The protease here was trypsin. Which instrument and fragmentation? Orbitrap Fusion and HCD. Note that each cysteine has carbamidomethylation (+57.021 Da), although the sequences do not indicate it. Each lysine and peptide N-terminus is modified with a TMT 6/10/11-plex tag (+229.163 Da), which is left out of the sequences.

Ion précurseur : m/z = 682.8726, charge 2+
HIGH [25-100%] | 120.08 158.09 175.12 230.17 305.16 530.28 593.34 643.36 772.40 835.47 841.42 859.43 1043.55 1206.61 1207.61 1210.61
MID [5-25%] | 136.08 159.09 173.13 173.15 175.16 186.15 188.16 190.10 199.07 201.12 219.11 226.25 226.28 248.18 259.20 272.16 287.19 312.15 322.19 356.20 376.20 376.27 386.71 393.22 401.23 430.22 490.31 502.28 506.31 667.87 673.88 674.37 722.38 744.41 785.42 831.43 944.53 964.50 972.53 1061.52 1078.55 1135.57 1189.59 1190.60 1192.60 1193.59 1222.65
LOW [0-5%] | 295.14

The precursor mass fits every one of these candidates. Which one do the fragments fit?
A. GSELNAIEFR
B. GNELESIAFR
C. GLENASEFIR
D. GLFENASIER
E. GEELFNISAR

B

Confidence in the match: 0.99
Fragment annotation:
- F immonium, 120.08
- y1-17, 158.09
- int. SI-28, 173.13
- y1, 175.12
- int. SI, 201.12
- int. AF, 219.11
- whole tag, 230.17
- a1, 259.20
- int. SIA, 272.16
- b1, 287.19
- y2-17, 305.16
- y2, 322.19
- y3-17, 376.20
- y3, 393.22
- b2, 401.23
- a3, 502.28
- y4, 506.31
- b3, 530.28
- y5, 593.34
- b4, 643.36
- precursor-17^2+, 674.37
- y6, 722.38
- a5, 744.41
- b5, 772.40
- y7, 835.47
- b6-18, 841.42
- b6, 859.43
- a7, 944.53
- y8, 964.50
- b7, 972.53
- b8, 1043.55
- y9-17, 1061.52
- y9, 1078.55